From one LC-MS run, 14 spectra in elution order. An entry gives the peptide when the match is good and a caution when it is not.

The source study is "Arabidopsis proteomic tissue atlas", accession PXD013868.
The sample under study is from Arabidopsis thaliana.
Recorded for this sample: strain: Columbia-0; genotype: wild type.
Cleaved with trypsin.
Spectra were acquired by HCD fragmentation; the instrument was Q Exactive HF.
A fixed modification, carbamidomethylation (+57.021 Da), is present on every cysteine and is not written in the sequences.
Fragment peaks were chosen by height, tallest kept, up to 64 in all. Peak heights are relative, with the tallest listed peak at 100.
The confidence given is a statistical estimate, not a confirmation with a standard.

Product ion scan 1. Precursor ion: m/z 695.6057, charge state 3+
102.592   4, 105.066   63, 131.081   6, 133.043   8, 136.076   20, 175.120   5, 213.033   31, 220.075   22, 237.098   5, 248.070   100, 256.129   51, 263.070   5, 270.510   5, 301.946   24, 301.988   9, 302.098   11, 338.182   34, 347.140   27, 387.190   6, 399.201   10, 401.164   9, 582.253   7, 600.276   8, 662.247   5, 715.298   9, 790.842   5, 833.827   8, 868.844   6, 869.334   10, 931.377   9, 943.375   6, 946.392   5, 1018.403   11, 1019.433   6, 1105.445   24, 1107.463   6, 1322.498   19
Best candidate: SCVADDLGCSSSEDNSHDK via the M+2 peak, probability 99%
Modified residues: only the fixed ones
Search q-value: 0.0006
Observed mass: 2083.795 Da (M+2 peak)
Matched peaks: 133.043: Imm-C(cam), 220.075: a2, 248.070: b2, 302.098: int. ADD, 347.140: b3, 399.201: y3, 600.276: y5, 715.298: y6, 868.844: y16^2+, 931.377: y8, 1018.403: y9, 1105.445: y10, 1322.498: y12

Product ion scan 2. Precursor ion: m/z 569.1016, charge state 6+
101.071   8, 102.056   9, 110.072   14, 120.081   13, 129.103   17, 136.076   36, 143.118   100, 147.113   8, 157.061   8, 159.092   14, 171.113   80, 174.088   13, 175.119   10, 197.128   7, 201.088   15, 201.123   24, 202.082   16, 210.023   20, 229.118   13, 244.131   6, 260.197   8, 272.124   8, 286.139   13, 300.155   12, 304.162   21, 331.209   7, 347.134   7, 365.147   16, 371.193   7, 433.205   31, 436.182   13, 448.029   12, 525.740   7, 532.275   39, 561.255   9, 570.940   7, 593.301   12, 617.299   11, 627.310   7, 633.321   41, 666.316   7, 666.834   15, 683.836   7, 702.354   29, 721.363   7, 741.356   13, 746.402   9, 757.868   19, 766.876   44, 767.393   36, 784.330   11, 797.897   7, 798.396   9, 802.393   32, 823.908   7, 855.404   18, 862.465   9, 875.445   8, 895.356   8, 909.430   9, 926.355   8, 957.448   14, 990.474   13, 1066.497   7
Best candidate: NSYAVPHNESSDQVAVDIDYHHNM(+15.99)LASHLK via the M+2 peak, probability 70% or NSYAVPHN(+0.98)ESSDQVAVDIDYHHNM(+15.99)LASHLK via the M+1 peak, probability 15%
The extra dalton could be deamidation or an isotope peak.
Observed mass: 3408.566 Da (M+2 peak)
Matched peaks, assuming the first: 101.071: Imm-Q, 102.056: Imm-E, 110.072: Imm-H, 129.103: y1-H2O, 136.076: Imm-Y, 147.113: y1, 174.088: a2, 202.082: b2, 260.197: y2, 286.139: int. AVD, 347.134: b3-H2O, 365.147: b3, 433.205: b8-H2O^2+, 436.182: b4, 593.301: y10-H2O^2+, 627.310: y16^3+, 683.836: y11^2+, 741.356: y12^2+, 797.897: y13^2+, 798.396: y13^2+ 13C, 855.404: y14^2+

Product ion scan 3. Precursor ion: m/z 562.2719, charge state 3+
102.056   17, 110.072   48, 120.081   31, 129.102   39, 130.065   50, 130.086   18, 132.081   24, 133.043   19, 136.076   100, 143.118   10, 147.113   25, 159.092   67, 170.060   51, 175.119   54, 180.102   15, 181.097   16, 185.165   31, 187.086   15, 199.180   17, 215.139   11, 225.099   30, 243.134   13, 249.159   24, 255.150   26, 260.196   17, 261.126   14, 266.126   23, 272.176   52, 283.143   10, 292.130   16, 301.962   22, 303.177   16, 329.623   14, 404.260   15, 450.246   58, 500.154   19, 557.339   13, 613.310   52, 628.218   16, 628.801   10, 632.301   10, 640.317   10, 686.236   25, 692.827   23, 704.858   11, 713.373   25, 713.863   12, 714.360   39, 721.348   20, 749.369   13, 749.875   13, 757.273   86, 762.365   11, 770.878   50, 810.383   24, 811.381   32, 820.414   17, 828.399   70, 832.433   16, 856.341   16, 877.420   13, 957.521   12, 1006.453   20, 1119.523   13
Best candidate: WIGAHIEDCDNIIK via the M+1 peak, probability 90%
Modified residues: only the fixed ones
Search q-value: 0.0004
Observed mass: 1683.794 Da (M+1 peak)
Matched peaks: 102.056: Imm-E, 110.072: Imm-H, 129.102: y1-H2O, 130.086: y1-NH3, 133.043: Imm-C(cam), 147.113: y1, 159.092: Imm-W, 260.196: y2, 272.176: a2, 283.143: b5^2+, 628.801: y10^2+, 692.827: y12^2+, 749.369: y13^2+, 749.875: y13^2+ 13C, 877.420: y7, 1006.453: y8, 1119.523: y9

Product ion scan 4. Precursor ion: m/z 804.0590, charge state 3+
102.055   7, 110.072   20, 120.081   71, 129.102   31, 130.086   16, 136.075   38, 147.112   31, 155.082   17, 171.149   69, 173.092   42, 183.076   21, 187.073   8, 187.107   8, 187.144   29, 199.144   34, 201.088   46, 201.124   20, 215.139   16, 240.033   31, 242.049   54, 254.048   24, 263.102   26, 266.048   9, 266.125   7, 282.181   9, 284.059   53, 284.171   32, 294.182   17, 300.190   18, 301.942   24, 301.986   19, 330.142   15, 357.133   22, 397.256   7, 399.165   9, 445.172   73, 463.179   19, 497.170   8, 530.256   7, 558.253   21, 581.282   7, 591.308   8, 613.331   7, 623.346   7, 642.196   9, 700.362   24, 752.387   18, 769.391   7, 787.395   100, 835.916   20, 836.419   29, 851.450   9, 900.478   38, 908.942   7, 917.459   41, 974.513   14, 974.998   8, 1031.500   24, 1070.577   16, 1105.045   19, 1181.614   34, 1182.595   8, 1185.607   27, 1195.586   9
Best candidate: EAFDLYDQNKN(+0.98)GLISSSEIHK via the M+1 peak, probability 90%
Modified residues: deamidation on N11
Observed mass: 2409.155 Da (M+1 peak)
Matched peaks: 102.055: a1, 110.072: Imm-H, 120.081: Imm-F, 129.102: y1-H2O, 130.086: y1-NH3, 136.075: Imm-Y, 147.112: y1, 173.092: a2, 183.076: b2-H2O, 201.088: b2, 201.124: int. IS, 263.102: int. FD, 284.171: y2, 330.142: b3-H2O, 397.256: y3, 445.172: b4-H2O, 463.179: b4, 558.253: b5-H2O, 613.331: y5, 700.362: y6, 769.391: y7-H2O, 787.395: y7, 835.916: y15^2+, 836.419: y15^2+ 13C, 900.478: y8, 908.942: y16-NH3^2+, 917.459: y16^2+, 1031.500: y18^2+, 1070.577: y10, 1105.045: y19^2+, 1185.607: y11

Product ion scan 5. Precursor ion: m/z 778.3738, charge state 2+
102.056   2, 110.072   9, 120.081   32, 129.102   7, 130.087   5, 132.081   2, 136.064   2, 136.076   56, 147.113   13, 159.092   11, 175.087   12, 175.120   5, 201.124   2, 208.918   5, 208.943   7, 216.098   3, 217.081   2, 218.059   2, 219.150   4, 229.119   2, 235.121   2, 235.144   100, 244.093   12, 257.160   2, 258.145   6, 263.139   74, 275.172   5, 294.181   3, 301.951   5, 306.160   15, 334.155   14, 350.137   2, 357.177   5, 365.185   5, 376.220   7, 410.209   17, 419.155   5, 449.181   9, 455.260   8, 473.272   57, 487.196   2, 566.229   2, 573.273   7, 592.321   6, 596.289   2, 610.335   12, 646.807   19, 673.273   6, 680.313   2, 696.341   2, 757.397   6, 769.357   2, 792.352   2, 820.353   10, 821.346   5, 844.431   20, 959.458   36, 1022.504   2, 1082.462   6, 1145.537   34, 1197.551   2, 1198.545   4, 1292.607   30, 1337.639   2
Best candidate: YVFWDSFHPTQK via the M+1 peak, probability 99%
Modified residues: none
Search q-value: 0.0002
Observed mass: 1554.733 Da (M+1 peak)
Matched peaks: 110.072: Imm-H, 120.081: Imm-F, 129.102: y1-H2O, 130.087: y1-NH3, 136.076: Imm-Y, 147.113: y1, 159.092: Imm-W, 235.121: int. HP, 235.144: a2, 257.160: y2-H2O, 258.145: y2-NH3, 263.139: b2, 275.172: y2, 306.160: int. FW-CO, 334.155: int. FW, 350.137: int. DSF, 376.220: y3, 410.209: b3, 449.181: int. FWD, 455.260: y4-H2O, 473.272: y4, 487.196: int. DSFH, 573.273: y9^2+, 592.321: y5-H2O, 596.289: b4, 610.335: y5, 646.807: y10^2+, 696.341: y11^2+, 757.397: y6, 769.357: precursor-NH3^2+, 844.431: y7, 959.458: y8, 1145.537: y9, 1292.607: y10

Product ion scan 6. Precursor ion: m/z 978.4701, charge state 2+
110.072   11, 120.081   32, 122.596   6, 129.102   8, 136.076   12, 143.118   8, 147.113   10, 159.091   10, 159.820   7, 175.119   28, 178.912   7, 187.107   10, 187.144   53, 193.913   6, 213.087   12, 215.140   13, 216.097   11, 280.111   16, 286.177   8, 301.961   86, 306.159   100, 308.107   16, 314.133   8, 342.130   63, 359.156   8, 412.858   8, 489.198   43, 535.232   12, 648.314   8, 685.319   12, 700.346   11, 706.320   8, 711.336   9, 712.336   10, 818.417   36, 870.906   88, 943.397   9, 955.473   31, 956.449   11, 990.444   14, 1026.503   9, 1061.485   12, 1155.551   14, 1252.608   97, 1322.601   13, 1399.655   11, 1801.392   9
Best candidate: TLPDEFPEAHGLINDMR via the M+1 peak, probability 99%
Modified residues: none
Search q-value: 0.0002
Observed mass: 1954.926 Da (M+1 peak)
Matched peaks: 110.072: Imm-H, 120.081: Imm-F, 175.119: y1, 187.144: a2, 213.087: int. PD, 215.140: b2, 306.159: y2, 342.130: int. PDE, 489.198: int. PDEF, 535.232: y4, 648.314: y5, 685.319: b6-H2O, 700.346: y12^2+, 818.417: y7, 870.906: y15^2+, 955.473: y8, 1026.503: y9, 1155.551: y10, 1252.608: y11, 1399.655: y12

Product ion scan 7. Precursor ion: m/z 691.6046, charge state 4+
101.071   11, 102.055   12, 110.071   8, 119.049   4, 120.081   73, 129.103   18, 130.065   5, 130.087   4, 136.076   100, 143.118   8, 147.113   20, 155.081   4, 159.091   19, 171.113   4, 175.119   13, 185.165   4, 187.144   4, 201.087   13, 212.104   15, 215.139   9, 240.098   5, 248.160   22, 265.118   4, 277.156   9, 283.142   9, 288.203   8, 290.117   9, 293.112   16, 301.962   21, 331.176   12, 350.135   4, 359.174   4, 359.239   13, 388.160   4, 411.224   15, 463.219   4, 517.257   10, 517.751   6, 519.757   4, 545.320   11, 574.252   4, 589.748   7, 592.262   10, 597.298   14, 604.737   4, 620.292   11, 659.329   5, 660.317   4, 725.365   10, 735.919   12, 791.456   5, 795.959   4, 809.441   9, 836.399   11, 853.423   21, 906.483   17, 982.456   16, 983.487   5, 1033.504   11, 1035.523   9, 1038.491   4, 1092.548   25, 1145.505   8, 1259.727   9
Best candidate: NSWLHKPILVAPGGFYEQQWYTK via the M+1 peak, probability 98%
Modified residues: none
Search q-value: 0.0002
Observed mass: 2762.389 Da (M+1 peak)
Matched peaks: 101.071: Imm-Q, 102.055: Imm-E, 110.071: Imm-H, 120.081: Imm-F, 129.103: y1-H2O, 130.087: y1-NH3, 136.076: Imm-Y, 143.118: int. VA-CO, 147.113: y1, 155.081: int. PG, 159.091: Imm-W, 171.113: int. VA, 212.104: int. PGG, 248.160: y2, 265.118: int. YT, 283.142: int. APGG, 293.112: int. YE, 359.174: int. PGGF, 388.160: b3, 411.224: y3, 545.320: b9^2+, 597.298: y4, 620.292: b5-H2O, 725.365: y5, 735.919: b14^2+, 809.441: b15^2+, 836.399: y6-NH3, 853.423: y6, 982.456: y7, 1145.505: y8, 1259.727: b11

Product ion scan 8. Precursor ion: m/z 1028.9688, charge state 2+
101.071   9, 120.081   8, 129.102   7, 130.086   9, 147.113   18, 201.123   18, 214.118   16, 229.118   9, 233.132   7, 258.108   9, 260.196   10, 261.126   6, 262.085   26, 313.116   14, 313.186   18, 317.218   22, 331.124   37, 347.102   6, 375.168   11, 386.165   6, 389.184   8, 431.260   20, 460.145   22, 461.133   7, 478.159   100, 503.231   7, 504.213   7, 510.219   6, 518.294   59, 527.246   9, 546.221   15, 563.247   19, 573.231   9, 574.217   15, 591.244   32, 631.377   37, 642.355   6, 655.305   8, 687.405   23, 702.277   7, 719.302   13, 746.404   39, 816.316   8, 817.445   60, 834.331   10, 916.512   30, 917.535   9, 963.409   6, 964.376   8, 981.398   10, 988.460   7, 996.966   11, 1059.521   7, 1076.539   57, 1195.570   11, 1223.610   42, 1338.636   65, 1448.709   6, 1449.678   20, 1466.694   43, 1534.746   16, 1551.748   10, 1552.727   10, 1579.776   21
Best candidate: DTNM(+15.99)LQDFCVADLSNGLK, probability 99%
Modified residues: oxidation on M4
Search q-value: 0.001
Observed mass: 2055.923 Da
Specificity: one end was not made by the enzyme
Matched peaks: 101.071: Imm-Q, 120.081: Imm-F, 129.102: y1-H2O, 130.086: y1-NH3, 147.113: y1, 201.123: int. LS, 229.118: int. DL, 233.132: int. M(+15.99)L-CO, 260.196: y2, 261.126: int. M(+15.99)L, 262.085: int. NM(+15.99), 313.116: b3-H2O, 317.218: y3, 331.124: b3, 375.168: int. NM(+15.99)L, 389.184: int. M(+15.99)LQ, 431.260: y4, 460.145: b4-H2O, 461.133: b4-NH3, 478.159: b4, 503.231: int. NM(+15.99)LQ, 504.213: int. M(+15.99)LQD, 518.294: y5, 527.246: b5-CH4SO, 563.247: a5, 573.231: b5-H2O, 574.217: b5-NH3, 591.244: b5, 631.377: y6, 655.305: b6-CH4SO, 702.277: b6-NH3, 719.302: b6, 746.404: y7, 816.316: b7-H2O, 817.445: y8, 834.331: b7, 916.512: y9, 964.376: b8-NH3, 981.398: b8, 996.966: precursor-CH4SO^2+, 1059.521: y10-NH3, 1076.539: y10, 1223.610: y11, 1338.636: y12, 1449.678: y13-NH3, 1466.694: y13, 1579.776: y14

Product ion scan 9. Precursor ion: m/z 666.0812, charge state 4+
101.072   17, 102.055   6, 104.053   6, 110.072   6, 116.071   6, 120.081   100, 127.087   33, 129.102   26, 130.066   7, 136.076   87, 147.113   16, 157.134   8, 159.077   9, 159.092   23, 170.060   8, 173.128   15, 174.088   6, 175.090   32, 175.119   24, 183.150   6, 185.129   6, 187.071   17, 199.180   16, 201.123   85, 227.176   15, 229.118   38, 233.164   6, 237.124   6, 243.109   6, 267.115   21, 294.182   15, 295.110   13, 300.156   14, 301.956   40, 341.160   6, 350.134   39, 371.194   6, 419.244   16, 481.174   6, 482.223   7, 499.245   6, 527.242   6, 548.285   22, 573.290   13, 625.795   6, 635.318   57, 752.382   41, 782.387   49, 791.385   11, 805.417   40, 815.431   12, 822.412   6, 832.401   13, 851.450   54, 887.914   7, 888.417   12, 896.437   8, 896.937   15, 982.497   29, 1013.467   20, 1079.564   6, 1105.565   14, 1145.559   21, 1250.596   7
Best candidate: DLAAVEHNYPLKDDPSIFSEMIR via the M+1 peak, probability 99%
Modified residues: none
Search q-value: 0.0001
Observed mass: 2660.296 Da (M+1 peak)
Matched peaks: 102.055: Imm-E, 104.053: Imm-M, 110.072: Imm-H, 120.081: Imm-F, 136.076: Imm-Y, 157.134: int. LA-CO, 175.119: y1, 185.129: int. LA, 201.123: a2, 229.118: b2, 300.156: b3, 371.194: b4, 419.244: y3, 548.285: y4, 635.318: y5, 782.387: y6, 791.385: b14^2+, 832.401: b8-H2O, 982.497: y8, 1013.467: b9, 1079.564: y9, 1145.559: y19^2+

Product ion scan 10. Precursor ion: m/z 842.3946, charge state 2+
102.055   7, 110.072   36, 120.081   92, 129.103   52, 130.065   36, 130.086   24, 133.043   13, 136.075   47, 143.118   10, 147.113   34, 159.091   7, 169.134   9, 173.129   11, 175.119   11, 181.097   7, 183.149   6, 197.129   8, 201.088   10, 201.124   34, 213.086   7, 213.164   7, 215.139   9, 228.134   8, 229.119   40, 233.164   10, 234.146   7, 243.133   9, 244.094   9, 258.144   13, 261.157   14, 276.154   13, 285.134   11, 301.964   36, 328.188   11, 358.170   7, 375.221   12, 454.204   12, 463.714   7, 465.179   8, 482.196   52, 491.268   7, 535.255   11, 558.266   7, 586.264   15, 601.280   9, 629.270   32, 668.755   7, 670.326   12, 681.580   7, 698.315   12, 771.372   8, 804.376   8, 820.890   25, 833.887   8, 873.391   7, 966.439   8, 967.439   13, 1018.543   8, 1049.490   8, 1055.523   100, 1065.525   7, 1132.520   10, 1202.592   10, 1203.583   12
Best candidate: (+43.01)-VSDHFPFIYCVEK, probability 85%
Modified residues: carbamylation on the N-terminus
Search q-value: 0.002
Observed mass: 1682.775 Da
Matched peaks: 102.055: Imm-E, 110.072: Imm-H, 120.081: Imm-F, 129.103: y1-H2O, 130.086: y1-NH3, 133.043: Imm-C(cam), 136.075: Imm-Y, 147.113: y1, 201.124: int. VE-CO, 229.119: int. VE, 258.144: y2-H2O, 276.154: y2, 285.134: int. HF, 375.221: y3, 454.204: a4, 482.196: b4, 535.255: y4, 629.270: b5, 670.326: y10^2+, 698.315: y5, 771.372: y12^2+, 833.887: precursor-NH3^2+, 873.391: b7, 1055.523: y8, 1202.592: y9

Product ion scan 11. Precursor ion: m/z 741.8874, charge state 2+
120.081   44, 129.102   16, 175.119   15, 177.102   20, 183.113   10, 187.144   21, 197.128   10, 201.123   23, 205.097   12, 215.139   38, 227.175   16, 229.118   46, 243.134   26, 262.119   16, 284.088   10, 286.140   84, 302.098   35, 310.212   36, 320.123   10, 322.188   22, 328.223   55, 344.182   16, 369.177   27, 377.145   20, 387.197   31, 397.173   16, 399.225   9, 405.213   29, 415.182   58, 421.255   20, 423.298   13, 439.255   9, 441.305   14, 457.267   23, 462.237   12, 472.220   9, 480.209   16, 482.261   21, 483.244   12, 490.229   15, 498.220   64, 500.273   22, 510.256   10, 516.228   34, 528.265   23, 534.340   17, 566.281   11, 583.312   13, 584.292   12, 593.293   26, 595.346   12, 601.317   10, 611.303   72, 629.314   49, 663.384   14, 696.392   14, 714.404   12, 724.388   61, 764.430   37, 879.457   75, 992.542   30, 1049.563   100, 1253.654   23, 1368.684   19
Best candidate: IDGFGLDTEIVFR via the M+1 peak, probability 99%
Modified residues: none
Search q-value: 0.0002
Observed mass: 1481.760 Da (M+1 peak)
Matched peaks: 120.081: Imm-F, 175.119: y1, 201.123: a2, 229.118: b2, 262.119: int. GFG, 286.140: b3, 320.123: int. DGF, 322.188: y2, 344.182: int. TEI, 377.145: int. DGFG, 421.255: y3, 462.237: a5, 472.220: b5-H2O, 490.229: b5, 534.340: y4, 663.384: y5, 764.430: y6, 879.457: y7, 992.542: y8, 1049.563: y9, 1253.654: y11, 1368.684: y12

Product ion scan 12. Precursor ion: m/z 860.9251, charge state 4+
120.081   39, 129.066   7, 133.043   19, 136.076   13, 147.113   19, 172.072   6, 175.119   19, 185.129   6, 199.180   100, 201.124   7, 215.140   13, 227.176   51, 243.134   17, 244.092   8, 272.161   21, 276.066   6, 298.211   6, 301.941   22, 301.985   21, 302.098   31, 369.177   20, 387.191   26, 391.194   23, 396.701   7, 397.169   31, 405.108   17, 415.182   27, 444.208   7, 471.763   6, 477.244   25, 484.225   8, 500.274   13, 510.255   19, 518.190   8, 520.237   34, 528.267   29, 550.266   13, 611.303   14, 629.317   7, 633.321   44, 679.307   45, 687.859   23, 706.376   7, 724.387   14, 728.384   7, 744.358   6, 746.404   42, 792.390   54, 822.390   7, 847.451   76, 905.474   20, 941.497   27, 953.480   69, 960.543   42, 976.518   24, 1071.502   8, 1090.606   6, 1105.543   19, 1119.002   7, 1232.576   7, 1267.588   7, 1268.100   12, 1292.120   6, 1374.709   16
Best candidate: LLCDELLSSSLVHQHLEQCAEAIIEM(+15.99)QQK via the M+2 peak, probability 45% or LLCDELLSSSLVHQHLEQ(+0.98)CAEAIIEM(+15.99)QQK via the M+1 peak, probability 30% or LLCDELLSSSLVHQ(+0.98)HLEQCAEAIIEM(+15.99)QQK via the M+1 peak, probability 15%
The extra dalton could be deamidation or an isotope peak.
Observed mass: 3439.671 Da (M+2 peak)
Matched peaks, assuming the first: 133.043: Imm-C(cam), 147.113: y1, 199.180: a2, 227.176: b2, 298.211: int. AII, 396.701: y6^2+, 405.108: int. CDE, 484.225: b4-H2O, 518.190: int. LCDE, 550.266: y4, 679.307: y5, 744.358: b6, 792.390: y6, 905.474: y7, 976.518: y8, 1071.502: y27^3+, 1105.543: y9, 1267.588: b22^2+, 1268.100: b22^2+ 13C

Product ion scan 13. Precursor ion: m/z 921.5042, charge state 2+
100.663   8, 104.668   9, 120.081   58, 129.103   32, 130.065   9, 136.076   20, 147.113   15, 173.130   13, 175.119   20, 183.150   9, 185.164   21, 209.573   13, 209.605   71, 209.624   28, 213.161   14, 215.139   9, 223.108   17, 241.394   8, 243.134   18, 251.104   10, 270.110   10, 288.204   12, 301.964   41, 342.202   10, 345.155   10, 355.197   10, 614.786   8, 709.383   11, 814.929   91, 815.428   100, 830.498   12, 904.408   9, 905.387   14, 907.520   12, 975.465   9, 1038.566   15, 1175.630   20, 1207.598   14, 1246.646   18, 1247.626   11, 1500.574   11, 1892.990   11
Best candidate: VLPDGLAHMTLLEYLR via the M+1 peak, probability 90%
Modified residues: none
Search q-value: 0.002
Observed mass: 1840.994 Da (M+1 peak)
Matched peaks: 136.076: Imm-Y, 175.119: y1, 185.164: a2, 213.161: b2, 270.110: int. PDG, 288.204: y2, 814.929: y14^2+, 815.428: y14^2+ 13C, 907.520: y7, 1038.566: y8, 1175.630: y9, 1246.646: y10

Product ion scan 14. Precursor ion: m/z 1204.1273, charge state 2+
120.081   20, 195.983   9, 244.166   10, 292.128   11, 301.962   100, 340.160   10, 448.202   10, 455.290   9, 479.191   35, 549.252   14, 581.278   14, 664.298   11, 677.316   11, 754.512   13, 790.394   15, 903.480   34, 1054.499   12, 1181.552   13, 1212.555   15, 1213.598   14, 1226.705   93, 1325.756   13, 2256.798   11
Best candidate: QYFGLEESQVPLIIIQTADDK, probability 90%
Modified residues: none
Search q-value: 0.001
Observed mass: 2406.240 Da
Specificity: one end was not made by the enzyme
Matched peaks: 120.081: Imm-F, 292.128: b2, 448.202: y4, 479.191: b4-NH3, 549.252: y5, 677.316: y6, 790.394: y7, 903.480: y8, 1181.552: b10, 1226.705: y11, 1325.756: y12